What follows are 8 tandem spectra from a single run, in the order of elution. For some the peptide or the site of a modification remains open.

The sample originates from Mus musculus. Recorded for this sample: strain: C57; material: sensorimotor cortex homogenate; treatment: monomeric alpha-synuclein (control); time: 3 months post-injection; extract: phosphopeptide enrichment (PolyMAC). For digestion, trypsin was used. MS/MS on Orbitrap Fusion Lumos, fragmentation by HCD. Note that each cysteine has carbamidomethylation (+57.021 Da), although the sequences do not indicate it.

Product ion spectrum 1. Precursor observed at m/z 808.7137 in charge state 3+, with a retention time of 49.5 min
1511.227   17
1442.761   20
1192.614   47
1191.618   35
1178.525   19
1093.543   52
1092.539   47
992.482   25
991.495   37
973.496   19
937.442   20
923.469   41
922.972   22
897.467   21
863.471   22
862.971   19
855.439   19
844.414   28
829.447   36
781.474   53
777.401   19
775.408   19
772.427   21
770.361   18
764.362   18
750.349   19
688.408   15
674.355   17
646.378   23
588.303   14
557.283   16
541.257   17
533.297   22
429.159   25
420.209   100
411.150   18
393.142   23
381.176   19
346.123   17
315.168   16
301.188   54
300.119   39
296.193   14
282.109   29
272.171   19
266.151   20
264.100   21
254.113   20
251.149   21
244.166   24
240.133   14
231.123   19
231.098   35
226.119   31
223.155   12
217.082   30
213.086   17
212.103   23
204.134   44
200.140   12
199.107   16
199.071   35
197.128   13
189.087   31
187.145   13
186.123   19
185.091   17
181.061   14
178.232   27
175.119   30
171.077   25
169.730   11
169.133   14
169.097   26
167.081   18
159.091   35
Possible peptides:
1. ESTESS(ph)PGKHLVTSEELISEGK: 60%
2. ESTES(ph)SPGKHLVTSEELISEGK: 15%
3. EST(ph)ESSPGKHLVTSEELISEGK: 10%
The fragments leave the site open.
Protein match: ADP-sugar pyrophosphatase (Nudt5, Q9JKX6) | Location: 5-26 | Taxon: Mus musculus | Observed mass: 2423.119 Da
Peak labels for the first candidate: y2-H2O (186.12); a2 (189.09); b2-H2O (199.07); y2 (204.13); b2 (217.08); b3-H2O (300.12); y3-H2O (315.17); SEE internal (346.12); y4 (420.21); b4-H2O (429.16); y5 (533.30); y6 (646.38); y17-NH3^2+ (937.44); y9-H2O (973.50); y9 (991.50); y10 (1092.54); y10 M+1 (1093.54); y11 (1191.62); y11 M+1 (1192.61)

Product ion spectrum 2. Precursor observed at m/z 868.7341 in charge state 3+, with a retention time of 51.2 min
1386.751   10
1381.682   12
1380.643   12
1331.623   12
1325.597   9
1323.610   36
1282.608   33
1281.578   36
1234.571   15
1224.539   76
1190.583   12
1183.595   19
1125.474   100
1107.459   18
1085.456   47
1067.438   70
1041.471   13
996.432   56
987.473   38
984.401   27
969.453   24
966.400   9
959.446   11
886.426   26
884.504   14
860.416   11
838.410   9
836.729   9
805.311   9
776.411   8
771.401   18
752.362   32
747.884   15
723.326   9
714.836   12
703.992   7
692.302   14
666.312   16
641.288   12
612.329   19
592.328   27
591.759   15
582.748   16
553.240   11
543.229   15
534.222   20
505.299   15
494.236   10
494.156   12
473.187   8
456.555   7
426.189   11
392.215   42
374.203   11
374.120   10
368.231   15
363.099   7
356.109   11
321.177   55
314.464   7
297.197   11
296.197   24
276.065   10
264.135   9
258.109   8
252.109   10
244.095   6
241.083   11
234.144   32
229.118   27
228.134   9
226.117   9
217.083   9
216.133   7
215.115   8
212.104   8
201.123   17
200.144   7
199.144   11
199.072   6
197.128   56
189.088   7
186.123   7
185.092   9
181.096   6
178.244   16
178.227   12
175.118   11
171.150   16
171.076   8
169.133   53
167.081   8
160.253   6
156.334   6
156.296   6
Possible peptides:
1. KGS(ph)ISSTQDTPVVVEEDCSLASSK: 55%
2. KGSIS(ph)STQDTPVVVEEDCSLASSK: 35%
The fragments leave the site open.
Protein match: Membrane-associated phosphatidylinositol transfer protein 3 (Pitpnm3, Q3UHE1) | Location: 293-316 | Taxon: Mus musculus | Observed mass: 2603.180 Da
Peak labels for the first candidate: PV-CO internal (169.13); ST-H2O internal (171.08); VV-CO internal (171.15); b2 (186.12); ST internal (189.09); PV internal (197.13); DT-H2O internal (199.07); VV internal (199.14); IS internal (201.12); y2-H2O (216.13); DT internal (217.08); b5-H3PO4^2+ (228.13); VE internal (229.12); y2 (234.14); QD internal (244.10); DC internal (276.07); PVV internal (296.20); y3 (321.18); EED-H2O internal (356.11); DCS internal (363.10); b4-H3PO4 (368.23); EED internal (374.12); y4-H2O (374.20); y4 (392.22); b8-H2O^2+ (426.19); VEED internal (473.19); b10-H3PO4^2+ (494.24); y5 (505.30); b10-H2O^2+ (534.22); b10^2+ (543.23); b5 (553.24); b11-H2O^2+ (582.75); b11^2+ (591.76); y6 (592.33); b12^2+ (641.29); y7 (752.36); b8-H3PO4 (771.40); b9-H3PO4 (886.43); b9-H2O (966.40); b9 (984.40); b10-H3PO4 (987.47); y9 (996.43); b10-H2O (1067.44); b10 (1085.46); y10-H2O (1107.46); y10 (1125.47); b12-H3PO4 (1183.60); y11 (1224.54); b12 (1281.58); y12 (1323.61); b13 (1380.64)

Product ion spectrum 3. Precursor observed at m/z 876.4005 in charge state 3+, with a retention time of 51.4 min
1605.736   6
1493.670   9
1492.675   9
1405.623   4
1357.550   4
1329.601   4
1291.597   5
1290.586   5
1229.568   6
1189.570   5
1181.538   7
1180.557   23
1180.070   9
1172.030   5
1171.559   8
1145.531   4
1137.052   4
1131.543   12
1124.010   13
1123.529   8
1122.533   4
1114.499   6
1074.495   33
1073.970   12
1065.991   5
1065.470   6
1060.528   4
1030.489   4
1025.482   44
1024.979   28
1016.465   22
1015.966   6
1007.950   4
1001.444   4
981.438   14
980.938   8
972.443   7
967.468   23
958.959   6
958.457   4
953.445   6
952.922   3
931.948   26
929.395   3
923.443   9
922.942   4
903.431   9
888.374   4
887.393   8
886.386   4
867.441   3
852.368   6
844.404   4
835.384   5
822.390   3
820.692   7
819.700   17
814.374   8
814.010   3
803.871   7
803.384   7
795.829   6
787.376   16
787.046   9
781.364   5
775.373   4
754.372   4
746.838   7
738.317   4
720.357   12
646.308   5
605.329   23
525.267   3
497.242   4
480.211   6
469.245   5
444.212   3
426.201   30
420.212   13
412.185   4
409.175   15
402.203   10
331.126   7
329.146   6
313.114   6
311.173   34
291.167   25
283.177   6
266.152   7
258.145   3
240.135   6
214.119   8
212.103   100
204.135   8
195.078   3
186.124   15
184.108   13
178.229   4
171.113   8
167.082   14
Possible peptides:
1. AVPNVDAGSIISDTERS(ph)DDGKESGK: 70%
2. AVPNVDAGSIISDT(ph)ERSDDGKESGK: 15%
3. AVPNVDAGSIIS(ph)DTERSDDGKESGK: 10%
The fragments leave the site open.
Protein match: Neurobeachin (Nbea, Q9EPN1) | Location: 1241-1265 | Taxon: Mus musculus | Observed mass: 2626.180 Da
Peak labels for the first candidate: b2 (171.11); y2-H2O (186.12); y2 (204.14); GSI-H2O internal (240.14); GSI internal (258.15); y3 (291.17); VPN internal (311.17); NVD internal (329.15); DAGS internal (331.13); y4-H2O (402.20); y4 (420.21); PNVD internal (426.20); PNVDA internal (497.24); y6 (605.33); y7 (720.36); y14-H3PO4^2+ (746.84); y14^2+ (795.83); y15-H3PO4^2+ (803.38); y23^3+ (819.70); y8 (835.38); y15^2+ (852.37); y17-H3PO4^2+ (903.43); y18-H3PO4^2+ (931.95); y19-H3PO4^2+ (967.47); y18^2+ (980.94); y18^2+ M+1 (981.44); y19-NH3^2+ (1007.95); y19^2+ (1016.47); y20-H3PO4^2+ (1024.98); y20-H3PO4^2+ M+1 (1025.48); y10-H3PO4 (1060.53); y20-NH3^2+ (1065.47); y20^2+ (1073.97); y21-H3PO4^2+ (1074.50); y21-H2O^2+ (1114.50); y22-H3PO4^2+ (1131.54); y22-NH3^2+ (1172.03); y23-H3PO4^2+ (1180.07); y11-H3PO4 (1189.57); y12-H3PO4 (1290.59); y12-H3PO4 M+1 (1291.60); y13-H3PO4 (1405.62); y14-H3PO4 (1492.68); y14-H3PO4 M+1 (1493.67); y15-H3PO4 (1605.74)

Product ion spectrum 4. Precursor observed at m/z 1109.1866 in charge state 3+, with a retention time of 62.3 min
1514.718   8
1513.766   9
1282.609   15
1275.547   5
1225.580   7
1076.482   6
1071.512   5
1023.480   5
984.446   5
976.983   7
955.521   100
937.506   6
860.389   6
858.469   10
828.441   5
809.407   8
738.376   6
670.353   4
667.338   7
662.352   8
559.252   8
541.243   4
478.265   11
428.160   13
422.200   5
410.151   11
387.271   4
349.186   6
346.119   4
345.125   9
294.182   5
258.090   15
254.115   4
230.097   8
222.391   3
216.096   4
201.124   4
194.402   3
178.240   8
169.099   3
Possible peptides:
1. ISPCSTLTSSTAS(ph)PPASSPCSTLPPVSTNAAAK: 25%
2. ISPCS(ph)TLTSSTASPPASSPCSTLPPVSTNAAAK: 5%
3. ISPCSTLTS(ph)STASPPASSPCSTLPPVSTNAAAK: 5%
The fragments leave the site open.
Observed mass: 3324.538 Da
Peak labels for the first candidate: PA internal (169.10); b2 (201.12); TN internal (216.10); PC-CO internal (230.10); PC internal (258.09); PPV internal (294.18); SPC internal (345.13); y10^2+ (478.27); PCSTL internal (559.25); y7 (662.35); y9 (858.47); y10-H2O (937.51); y10 (955.52); y15 (1513.77)

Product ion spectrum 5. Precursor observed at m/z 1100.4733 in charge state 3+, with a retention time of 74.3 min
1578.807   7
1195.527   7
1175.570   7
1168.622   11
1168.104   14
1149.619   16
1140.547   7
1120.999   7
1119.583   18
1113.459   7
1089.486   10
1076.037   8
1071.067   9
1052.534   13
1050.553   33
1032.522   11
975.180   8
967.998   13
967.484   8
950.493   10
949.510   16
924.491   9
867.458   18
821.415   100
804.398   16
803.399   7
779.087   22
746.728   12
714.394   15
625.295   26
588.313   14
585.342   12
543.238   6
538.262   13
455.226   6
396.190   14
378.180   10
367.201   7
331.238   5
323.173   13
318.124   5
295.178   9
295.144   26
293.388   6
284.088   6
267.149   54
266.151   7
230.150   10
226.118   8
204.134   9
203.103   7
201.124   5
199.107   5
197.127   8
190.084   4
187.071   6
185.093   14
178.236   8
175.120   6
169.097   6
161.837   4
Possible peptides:
1. FFTTGS(ph)DSESESSLS(ph)GEELVTKPVSGNYGK: 10%
2. FFTTGSDS(ph)ESESSLS(ph)GEELVTKPVSGNYGK: 10%
3. FFTTGS(ph)DSESESS(ph)LSGEELVTKPVSGNYGK: 5%
4. FFTTGSDS(ph)ESESS(ph)LSGEELVTKPVSGNYGK: 5%
The fragments leave the site open.
Observed mass: 3298.398 Da
Peak labels for the first candidate: TT-H2O internal (185.09); GE internal (187.07); PV internal (197.13); SL internal (201.12); TT internal (203.10); y2 (204.13); TK internal (230.15); a2 (267.15); b2 (295.14); y3 (367.20); b3-H2O (378.18); b3 (396.19); PVSGN internal (455.23); y5 (538.26); y6 (625.30); y8-H2O (803.40); y8 (821.42); y9 (949.51); y10 (1050.55); y11 (1149.62)

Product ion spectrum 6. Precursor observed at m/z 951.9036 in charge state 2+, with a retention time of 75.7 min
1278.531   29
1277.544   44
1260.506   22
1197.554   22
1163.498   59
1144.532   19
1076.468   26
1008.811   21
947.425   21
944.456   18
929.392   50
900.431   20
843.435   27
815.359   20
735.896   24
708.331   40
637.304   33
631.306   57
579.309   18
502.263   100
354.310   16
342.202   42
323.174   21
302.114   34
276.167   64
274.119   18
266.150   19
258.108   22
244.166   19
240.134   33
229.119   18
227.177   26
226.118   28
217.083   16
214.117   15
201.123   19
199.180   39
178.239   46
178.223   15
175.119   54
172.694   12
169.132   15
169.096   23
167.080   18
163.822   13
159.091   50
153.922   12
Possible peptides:
1. LLDWNSFNS(ph)DEPETR: 99%
Modifications: phosphorylation on S9 | Precursor mass error: +4.9 ppm | Explained intensity: 52% | Bond coverage: 6 of 14 | Protein match: C2 calcium-dependent domain containing 5 (C2cd5, A0A0N4SW58) | Location: 71-85 | Taxon: Mus musculus | Observed mass: 1901.793 Da
Peak labels: immonium W (159.09); y1 (175.12); a2 (199.18); LD-CO internal (201.12); b2 (227.18); LD internal (229.12); DW-CO internal (274.12); y2 (276.17); DW internal (302.11); b3 (342.20); y4 (502.26); y5 (631.31); y7-H3PO4 (815.36); y8-H3PO4 (929.39); y9-H3PO4 (1076.47); y10-H3PO4 (1163.50); y11-H3PO4 (1277.54)

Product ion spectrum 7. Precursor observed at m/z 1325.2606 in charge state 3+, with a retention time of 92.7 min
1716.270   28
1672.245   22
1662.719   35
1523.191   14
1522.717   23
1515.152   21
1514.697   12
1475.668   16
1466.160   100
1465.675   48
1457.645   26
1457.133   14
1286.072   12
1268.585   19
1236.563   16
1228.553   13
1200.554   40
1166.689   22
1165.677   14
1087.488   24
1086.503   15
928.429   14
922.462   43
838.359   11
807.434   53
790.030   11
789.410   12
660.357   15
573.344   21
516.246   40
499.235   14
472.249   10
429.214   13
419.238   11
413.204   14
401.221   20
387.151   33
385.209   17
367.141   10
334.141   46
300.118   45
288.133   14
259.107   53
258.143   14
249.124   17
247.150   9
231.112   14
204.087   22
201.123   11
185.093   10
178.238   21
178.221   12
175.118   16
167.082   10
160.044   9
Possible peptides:
1. EFGISPSDIPFSQGGGSRPDLS(ph)PSYDYDDFSPSITR: 55%
2. EFGISPSDIPFS(ph)QGGGSRPDLSPSYDYDDFSPSITR: 15%
3. EFGISPSDIPFSQGGGS(ph)RPDLSPSYDYDDFSPSITR: 10%
4. EFGIS(ph)PSDIPFSQGGGSRPDLSPSYDYDDFSPSITR: 5%
The fragments leave the site open.
Protein match: Isoform 1 of Kinesin-like protein KIF2A (Kif2a, P28740-1) | Location: 524-559 | Taxon: Mus musculus | Observed mass: 3972.760 Da
Peak labels for the first candidate: SP-H2O internal (167.08); y1 (175.12); SP internal (185.09); IS internal (201.12); a2 (249.12); GIS internal (258.14); b2-H2O (259.11); PSD internal (300.12); b3 (334.14); ISPS internal (385.21); SPSD internal (387.15); PSDI internal (413.20); b4-H2O (429.21); b5-H2O (516.25); y5 (573.34); y6 (660.36); y7-H2O (789.41); y7 (807.43); y8 (922.46); b9-H2O (928.43); y10 (1200.55); y26-H2O^2+ (1457.13); y26-H2O^2+ M+1 (1457.65); y27-H3PO4^2+ (1465.68); y14 (1662.72); y30^2+ (1672.25)

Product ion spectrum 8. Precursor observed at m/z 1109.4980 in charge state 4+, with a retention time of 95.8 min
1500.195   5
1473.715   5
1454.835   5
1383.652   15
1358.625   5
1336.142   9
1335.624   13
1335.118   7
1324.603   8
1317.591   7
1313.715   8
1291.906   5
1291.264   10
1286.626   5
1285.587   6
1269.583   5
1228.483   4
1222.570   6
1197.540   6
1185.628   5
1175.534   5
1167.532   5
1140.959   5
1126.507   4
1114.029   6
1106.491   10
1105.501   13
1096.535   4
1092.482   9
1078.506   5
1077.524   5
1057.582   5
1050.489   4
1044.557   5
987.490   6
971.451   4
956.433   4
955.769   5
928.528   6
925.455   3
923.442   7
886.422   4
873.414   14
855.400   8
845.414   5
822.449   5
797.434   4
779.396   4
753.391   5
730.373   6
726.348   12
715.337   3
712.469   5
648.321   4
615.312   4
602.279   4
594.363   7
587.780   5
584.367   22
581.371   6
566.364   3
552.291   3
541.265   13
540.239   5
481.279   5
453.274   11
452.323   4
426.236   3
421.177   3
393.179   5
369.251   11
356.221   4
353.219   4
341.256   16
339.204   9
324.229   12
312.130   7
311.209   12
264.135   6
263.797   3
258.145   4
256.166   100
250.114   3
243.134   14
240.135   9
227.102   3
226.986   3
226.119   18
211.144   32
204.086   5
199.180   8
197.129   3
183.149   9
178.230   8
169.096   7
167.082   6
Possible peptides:
1. AALIPAGLS(ph)DGQFYSPPESEAGS(ph)EEEAEEKQESEKPLLEL: 35%
2. AALIPAGLSDGQFYS(ph)PPESEAGS(ph)EEEAEEKQESEKPLLEL: 35%
3. AALIPAGLS(ph)DGQFYSPPES(ph)EAGSEEEAEEKQESEKPLLEL: 5%
4. AALIPAGLSDGQFYS(ph)PPES(ph)EAGSEEEAEEKQESEKPLLEL: 5%
The fragments leave the site open.
Protein match: STARD3 N-terminal-like protein (Stard3nl, Q9DCI3) | Location: 196-235 | Taxon: Mus musculus | Observed mass: 4433.963 Da
Peak labels for the first candidate: PAG internal (226.12); y2-H2O (243.13); b3 (256.17); LIP internal (324.23); IPAG internal (339.20); a4 (341.26); y3-H2O (356.22); b4 (369.25); KPLL internal (452.32); PLLE internal (453.27); a7 (566.36); y5 (584.37); b7 (594.36); y6 (712.47); y9 (1057.58); y20-H3PO4^2+ (1114.03); y24-H3PO4^2+ (1335.12); y24-H3PO4^2+ M+1 (1335.62); y25-H3PO4^2+ (1383.65)